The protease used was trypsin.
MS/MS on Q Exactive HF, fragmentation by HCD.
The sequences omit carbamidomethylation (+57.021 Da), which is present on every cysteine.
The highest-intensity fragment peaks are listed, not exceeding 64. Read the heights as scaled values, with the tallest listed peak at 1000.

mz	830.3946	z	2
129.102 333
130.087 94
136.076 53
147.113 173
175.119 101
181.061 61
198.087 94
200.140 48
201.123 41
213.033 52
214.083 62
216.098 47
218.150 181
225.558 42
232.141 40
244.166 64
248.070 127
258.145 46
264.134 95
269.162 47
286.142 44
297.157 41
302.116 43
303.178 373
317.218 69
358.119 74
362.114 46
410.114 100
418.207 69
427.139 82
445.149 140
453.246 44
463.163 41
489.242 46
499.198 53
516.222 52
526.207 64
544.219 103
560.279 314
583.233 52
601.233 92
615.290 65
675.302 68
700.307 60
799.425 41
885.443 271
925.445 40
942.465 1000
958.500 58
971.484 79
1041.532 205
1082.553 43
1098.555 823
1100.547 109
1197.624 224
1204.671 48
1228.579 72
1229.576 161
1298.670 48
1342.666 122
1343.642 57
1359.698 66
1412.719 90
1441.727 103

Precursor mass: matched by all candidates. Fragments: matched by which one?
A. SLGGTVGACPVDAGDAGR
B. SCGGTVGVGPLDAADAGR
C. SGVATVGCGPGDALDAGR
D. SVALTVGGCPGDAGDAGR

B (SCGGTVGVGPLDAADAGR). Per candidate, the matched b and y ions number 6 for A, 17 for B, 4 for C and 6 for D.

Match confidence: very strong, 99%
Assignments: 942.465 y10, 1098.555 y12, 303.178 y3, 560.279 y6, 885.443 y9, 1197.624 y13, 1041.532 y11, 445.149 b5-18, 248.070 b2, 544.219 b6-18, 175.119 y1, 198.087 int(GGT-18), 1412.719 y16, 418.207 y4, 675.302 y7, 700.307 b8-18, 1298.670 y14, 216.098 int(GGT), 362.114 b4, 489.242 y5, 258.145 int(GTV), 201.123 int(TV), 463.163 b5, 925.445 y10-17, 232.141 y2